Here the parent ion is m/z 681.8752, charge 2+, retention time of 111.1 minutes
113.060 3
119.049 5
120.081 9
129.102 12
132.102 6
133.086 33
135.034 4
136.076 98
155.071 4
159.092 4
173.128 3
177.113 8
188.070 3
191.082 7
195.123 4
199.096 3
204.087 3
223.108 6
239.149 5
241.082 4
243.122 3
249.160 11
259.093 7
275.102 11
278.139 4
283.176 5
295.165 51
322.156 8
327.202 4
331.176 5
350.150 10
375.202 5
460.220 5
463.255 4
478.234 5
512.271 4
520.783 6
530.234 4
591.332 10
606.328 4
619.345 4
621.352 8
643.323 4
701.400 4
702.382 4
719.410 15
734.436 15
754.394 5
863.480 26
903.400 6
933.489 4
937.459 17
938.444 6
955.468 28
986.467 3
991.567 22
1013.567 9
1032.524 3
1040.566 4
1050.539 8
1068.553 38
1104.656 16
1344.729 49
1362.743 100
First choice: EEIKEILRFW
Conf.: good
Error: +1.1 ppm; Intensity explained: 27%; Bond coverage: 5 of 9; Source protein: Amino acid transporter heavy chain SLC3A1 (SLC3A1, Q07837); Species: Homo sapiens; Measured neutral mass: 1361.736 Da; Stretches of unproven order: L7-W10
Annotation:
- imm. F, 120.081
- imm. W, 159.092
- b2-18, 241.082
- b2, 259.093
- y4, 621.352
- y5, 734.436
- y6, 863.480
- y7, 991.567
- y8, 1104.656
- precursor, 1362.743

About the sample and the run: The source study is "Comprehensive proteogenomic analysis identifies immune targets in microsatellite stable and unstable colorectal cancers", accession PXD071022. The origin of the sample is Homo sapiens. Experimental condition: material: primary tumor tissue (sigmoid colon); clinical group: colon adenocarcinoma; extract: HLA class I peptides (W6/32 immunoprecipitation). The experiment did not involve protease digestion of the sample. Instrument = Orbitrap Ascend.